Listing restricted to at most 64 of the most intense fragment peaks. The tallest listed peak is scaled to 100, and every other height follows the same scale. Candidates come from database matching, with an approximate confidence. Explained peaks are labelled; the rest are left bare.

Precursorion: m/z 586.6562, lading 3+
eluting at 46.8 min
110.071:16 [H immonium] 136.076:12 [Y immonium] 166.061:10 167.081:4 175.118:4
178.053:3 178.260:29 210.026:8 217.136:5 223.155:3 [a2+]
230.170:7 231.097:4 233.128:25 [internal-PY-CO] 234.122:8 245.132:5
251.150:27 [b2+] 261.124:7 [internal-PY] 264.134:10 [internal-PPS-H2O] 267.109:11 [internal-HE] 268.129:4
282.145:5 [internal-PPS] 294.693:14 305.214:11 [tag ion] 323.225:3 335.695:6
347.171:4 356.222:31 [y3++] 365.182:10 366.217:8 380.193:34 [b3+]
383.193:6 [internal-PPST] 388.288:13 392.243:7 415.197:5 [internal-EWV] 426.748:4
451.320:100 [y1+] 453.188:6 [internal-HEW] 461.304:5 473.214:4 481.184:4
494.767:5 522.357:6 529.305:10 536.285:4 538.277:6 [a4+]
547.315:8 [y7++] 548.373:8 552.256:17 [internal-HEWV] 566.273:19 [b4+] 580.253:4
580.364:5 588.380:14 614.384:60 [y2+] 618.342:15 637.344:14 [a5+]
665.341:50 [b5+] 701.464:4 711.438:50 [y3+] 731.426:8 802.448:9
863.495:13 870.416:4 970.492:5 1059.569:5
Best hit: IHEWVPPSTPYK[TMTpro], probability 0.99
Elemental formula: C78[13C]7H125N17[15N]2O21
Monoisotopic mass: 1756.9473 Da
Intensity explained: 65%
Cleavages seen: 7 of 11
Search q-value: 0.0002
Organism: Mus musculus
Stretches of unproven order: I1-H2, P6-T9

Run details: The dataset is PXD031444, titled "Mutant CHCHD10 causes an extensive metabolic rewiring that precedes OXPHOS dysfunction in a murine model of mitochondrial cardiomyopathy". Source species: Mus musculus. The proteins underwent trypsin digestion. Instrument used: Orbitrap Fusion Lumos. Fragmentation used: HCD.